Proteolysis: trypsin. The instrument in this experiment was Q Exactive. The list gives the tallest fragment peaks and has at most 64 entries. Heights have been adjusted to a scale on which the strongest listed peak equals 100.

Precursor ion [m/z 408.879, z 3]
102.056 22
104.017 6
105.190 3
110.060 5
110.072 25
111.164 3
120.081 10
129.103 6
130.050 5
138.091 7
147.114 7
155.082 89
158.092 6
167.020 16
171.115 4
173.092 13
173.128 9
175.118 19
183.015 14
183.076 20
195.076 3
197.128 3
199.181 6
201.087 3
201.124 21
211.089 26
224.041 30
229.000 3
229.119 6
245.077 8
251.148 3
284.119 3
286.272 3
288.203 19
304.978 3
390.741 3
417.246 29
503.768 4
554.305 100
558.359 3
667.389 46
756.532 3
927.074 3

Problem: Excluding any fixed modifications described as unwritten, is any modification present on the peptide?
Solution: No, none to report.

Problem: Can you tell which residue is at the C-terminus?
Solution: R = arginine.

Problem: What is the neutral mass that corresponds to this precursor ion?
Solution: M = (m/z − 1.00728) × 3 = 1223.615 Da.

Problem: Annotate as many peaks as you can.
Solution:
* 175.118 = y1 +R
* 288.203 = y2 +L
* 417.246 = y3 +E
* 554.305 = y4 +H
* 667.389 = y5 +I
* 390.741 = y6 2+ +I
* 201.087 = b2 +EA
* 158.092 = y1-NH3
* 503.768 = y8-H2O 2+
* 183.076 = b2-H2O
* 102.056 = a1
* 173.092 = a2
* 201.124 = int DI-CO
* 229.119 = int DI
* 245.077 = int ED
* 110.072 = H immonium

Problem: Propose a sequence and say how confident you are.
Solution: EAEDIIHELR
ID confidence: firm